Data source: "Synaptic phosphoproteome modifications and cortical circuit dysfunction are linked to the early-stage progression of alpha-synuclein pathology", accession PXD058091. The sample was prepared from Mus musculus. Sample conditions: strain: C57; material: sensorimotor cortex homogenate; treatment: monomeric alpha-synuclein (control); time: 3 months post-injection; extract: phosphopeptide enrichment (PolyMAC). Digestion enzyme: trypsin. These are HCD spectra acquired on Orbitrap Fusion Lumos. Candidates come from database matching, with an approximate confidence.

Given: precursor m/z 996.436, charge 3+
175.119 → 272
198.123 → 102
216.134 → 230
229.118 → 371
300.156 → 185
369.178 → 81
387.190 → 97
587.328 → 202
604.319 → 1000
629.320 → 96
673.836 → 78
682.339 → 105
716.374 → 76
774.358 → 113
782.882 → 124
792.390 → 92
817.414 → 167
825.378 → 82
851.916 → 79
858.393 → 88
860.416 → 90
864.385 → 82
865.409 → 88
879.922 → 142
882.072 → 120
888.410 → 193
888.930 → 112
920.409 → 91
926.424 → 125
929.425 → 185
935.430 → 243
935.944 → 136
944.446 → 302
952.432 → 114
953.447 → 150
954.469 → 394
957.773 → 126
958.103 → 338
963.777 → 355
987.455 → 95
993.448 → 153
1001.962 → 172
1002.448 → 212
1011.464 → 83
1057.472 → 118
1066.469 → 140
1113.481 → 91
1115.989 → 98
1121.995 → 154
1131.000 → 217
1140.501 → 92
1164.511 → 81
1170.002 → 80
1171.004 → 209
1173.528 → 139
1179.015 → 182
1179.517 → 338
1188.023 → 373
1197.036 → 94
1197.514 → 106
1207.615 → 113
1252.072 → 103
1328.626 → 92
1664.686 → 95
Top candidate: IDASKNEEDEGHSNSS[Phospho]PRHTEAAAAQR
Match probability: 90%
Alternatives: none found
Mods: phosphorylation on S16
Share of listed intensity explained: 58%
Protein: Heterogeneous nuclear ribonucleoprotein D0 (Hnrnpd, Q60668)
Position in protein: 68-94
Species: Mus musculus
Neutral mass: 2986.286 Da
Stretches of unproven order: I1-D2, K5-N6, E7-D9, E10-S16, P17-R18, A22-Q26
Fragment matches: 175.119 -> y1, 198.123 -> int SK-H2O, 216.134 -> int SK, 229.118 -> b2, 300.156 -> b3, 369.178 -> b4-H2O, 387.190 -> b4, 587.328 -> y6, 604.319 -> y11++, 629.320 -> b6, 682.339 -> y13-H3PO4++, 716.374 -> y7, 782.882 -> y15-H3PO4++, 817.414 -> y8, 879.922 -> y17-H3PO4++, 920.409 -> y17-NH3++, 944.446 -> y18-H3PO4++, 954.469 -> y9, 963.777 -> precursor-H3PO4+++, 993.448 -> y18++, 1001.962 -> y19-H3PO4++, 1002.448 -> b9, 1066.469 -> y20-H3PO4++, 1113.481 -> b10-H2O, 1131.000 -> y21-H3PO4++, 1171.004 -> y21-H2O++, 1188.023 -> y22-H3PO4++, 1207.615 -> y11, 1252.072 -> y23-H3PO4++